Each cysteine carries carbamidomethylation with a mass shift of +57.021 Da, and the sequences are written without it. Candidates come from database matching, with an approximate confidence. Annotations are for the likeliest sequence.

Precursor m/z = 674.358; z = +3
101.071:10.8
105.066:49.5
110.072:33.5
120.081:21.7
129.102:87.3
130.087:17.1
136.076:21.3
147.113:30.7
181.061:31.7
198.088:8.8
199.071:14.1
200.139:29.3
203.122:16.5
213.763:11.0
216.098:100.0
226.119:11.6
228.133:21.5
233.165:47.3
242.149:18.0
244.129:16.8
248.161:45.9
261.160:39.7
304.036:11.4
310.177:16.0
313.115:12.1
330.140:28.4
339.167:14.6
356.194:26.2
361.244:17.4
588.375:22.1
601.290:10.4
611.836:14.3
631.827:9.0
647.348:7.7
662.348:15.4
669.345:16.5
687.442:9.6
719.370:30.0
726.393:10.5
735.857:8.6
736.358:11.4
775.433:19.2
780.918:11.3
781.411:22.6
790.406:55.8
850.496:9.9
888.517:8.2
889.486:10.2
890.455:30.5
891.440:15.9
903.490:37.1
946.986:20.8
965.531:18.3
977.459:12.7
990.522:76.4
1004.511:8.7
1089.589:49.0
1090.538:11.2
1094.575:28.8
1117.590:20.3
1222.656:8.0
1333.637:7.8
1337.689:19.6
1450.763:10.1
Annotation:
m/z 110.072: imm(H)
m/z 120.081: imm(F)
m/z 129.102: y1-H2O
m/z 130.087: y1-NH3
m/z 136.076: imm(Y)
m/z 147.113: y1
m/z 310.177: y2
m/z 647.348: y5
m/z 775.433: b6
m/z 889.486: y7
m/z 890.455: y14++
m/z 946.986: y15++
m/z 1004.511: y8
m/z 1117.590: y9
Proposed peptide: KLFTREEIDEISHLYK
Reliability: strong, 90%
PTMs: none | Molecular formula: C92H145N23O28 | Bond coverage: 9 of 15 | Protein: Acyl-[acyl-carrier-protein]--UDP-N-acetylglucosamine O-acyltransferase (lpxA, A0AAI8MPU1) | Protein positions: 200-215 | Measured neutral mass: 2020.052 Da | Residues the ladder does not order: F3-E6, E10-I11, S12-L14
Further peaks fit a co-eluting peptide: SQNLQLNKEDYVNIITK, 3+, precursor 674.03. Ions: b2 216.098, y2 248.161, b3 330.140, y3 361.244, y5 588.375, y6 687.442, y8 965.531, y9 1094.575, b11 1333.637

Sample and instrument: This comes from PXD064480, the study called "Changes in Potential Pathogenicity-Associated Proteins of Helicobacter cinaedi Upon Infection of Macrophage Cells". The material is from Helicobacter cinaedi CCUG 18818 = ATCC BAA-847. Protease: trypsin. MS used: Q Exactive HF.